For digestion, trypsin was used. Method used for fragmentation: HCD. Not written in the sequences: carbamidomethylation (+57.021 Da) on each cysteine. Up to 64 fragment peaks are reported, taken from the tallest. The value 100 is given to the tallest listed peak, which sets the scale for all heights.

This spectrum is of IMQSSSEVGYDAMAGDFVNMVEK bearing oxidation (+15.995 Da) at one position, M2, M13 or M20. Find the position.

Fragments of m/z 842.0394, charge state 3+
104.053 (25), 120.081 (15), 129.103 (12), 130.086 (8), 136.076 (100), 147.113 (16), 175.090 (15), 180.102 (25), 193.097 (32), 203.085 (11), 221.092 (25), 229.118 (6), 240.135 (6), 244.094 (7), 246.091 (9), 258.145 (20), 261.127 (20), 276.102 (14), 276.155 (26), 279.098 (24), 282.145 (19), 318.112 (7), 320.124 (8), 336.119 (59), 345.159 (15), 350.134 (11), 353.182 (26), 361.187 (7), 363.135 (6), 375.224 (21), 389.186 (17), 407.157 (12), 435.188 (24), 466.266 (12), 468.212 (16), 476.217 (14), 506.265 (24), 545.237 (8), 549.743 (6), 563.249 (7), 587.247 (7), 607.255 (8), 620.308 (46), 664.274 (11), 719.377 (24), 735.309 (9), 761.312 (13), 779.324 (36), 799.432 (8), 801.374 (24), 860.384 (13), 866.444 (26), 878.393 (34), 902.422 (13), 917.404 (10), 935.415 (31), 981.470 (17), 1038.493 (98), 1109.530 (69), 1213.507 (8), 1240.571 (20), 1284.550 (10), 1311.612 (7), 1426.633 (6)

Evidence: b7 at 779.324, b8 at 878.393 and b9 at 935.415. Fits M2. Does not fit M13. The ion evidence from y5 at 620.308, y9 at 1038.493 and y10 at 1109.530 matches a modified M2 and not a modification on M20. The modification lies on M2, hence IM[+15.9949]QSSSEVGYDAMAGDFVNMVEK.

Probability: 99%
Identified fragments: 136.076 = Imm-Y | 1038.493 = y9 | 1109.530 = y10 | 336.119 = GYD internal | 620.308 = y5 | 779.324 = b7 | 878.393 = b8 | 193.097 = GY-28 internal | 935.415 = b9 | 866.444 = y7 | 276.155 = y2 | 221.092 = GY internal | 104.053 = Imm-M | 719.377 = y6 | 506.265 = y4 | 435.188 = VGYD internal | 279.098 = YD internal | 375.224 = y3 | 1240.571 = y11 | 261.127 = b2 | 258.145 = y2-18 | 981.470 = y8 | 389.186 = b3 | 147.113 = y1 | 120.081 = Imm-F | 345.159 = VNM internal | 175.090 = AM-28 internal | 476.217 = b4 | 276.102 = M[+15.9949]Q internal | 761.312 = b7-18 | 860.384 = b8-18 | 407.157 = GYDA internal | 129.103 = y1-18 | 350.134 = YDA internal | 203.085 = AM internal | 1284.550 = b12 | 917.404 = b9-18 | 246.091 = NM internal | 1213.507 = b11 | 130.086 = y1-17 | 545.237 = b5-18 | 320.124 = GDF internal | 1311.612 = y12 | 563.249 = b5 | 244.094 = AGD internal | 361.187 = a3 | 318.112 = DAM internal | 1426.633 = y13 | 229.118 = EV internal | 363.135 = M[+15.9949]QS internal